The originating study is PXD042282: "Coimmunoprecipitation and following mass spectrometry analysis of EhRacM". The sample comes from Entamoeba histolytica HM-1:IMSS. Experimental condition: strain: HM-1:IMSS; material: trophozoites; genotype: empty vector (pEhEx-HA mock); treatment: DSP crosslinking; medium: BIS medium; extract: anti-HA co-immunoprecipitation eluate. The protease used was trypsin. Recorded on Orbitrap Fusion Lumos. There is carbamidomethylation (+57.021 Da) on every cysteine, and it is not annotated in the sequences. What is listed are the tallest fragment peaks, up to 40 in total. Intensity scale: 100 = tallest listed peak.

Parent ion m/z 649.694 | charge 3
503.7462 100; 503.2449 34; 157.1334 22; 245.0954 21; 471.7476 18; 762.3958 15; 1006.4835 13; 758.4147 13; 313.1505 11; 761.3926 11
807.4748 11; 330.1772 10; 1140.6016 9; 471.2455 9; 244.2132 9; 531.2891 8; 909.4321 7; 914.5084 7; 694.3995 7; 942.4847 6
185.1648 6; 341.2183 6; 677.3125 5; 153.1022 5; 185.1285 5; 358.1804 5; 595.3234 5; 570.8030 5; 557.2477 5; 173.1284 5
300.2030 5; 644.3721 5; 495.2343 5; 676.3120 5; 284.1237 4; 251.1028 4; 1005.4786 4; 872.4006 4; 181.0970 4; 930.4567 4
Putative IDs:
1. KTEHVVIPEGVNIEINR (confidence 90%)
Theoretical neutral mass: 1946.0585 Da | Intensity explained: 14% | Bond coverage: 6 of 16 | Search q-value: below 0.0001 | Protein: 60S ribosomal protein L9, putative (EHI_126140, C4LVZ9) | Residues: 7-23 | Observed mass: 1946.060 Da | Residues the ladder does not order: K1-V5, V6-I7, P8-E9, G10-V11, E14-R17
Peaks accounted for:
mz,ion
531.2891,y4
644.3721,y5 +I
758.4147,y6 +N
914.5084,y8 +GV
1140.6016,y10 +PE
570.8030,y10++
595.3234,b5
807.4748,b7 +VI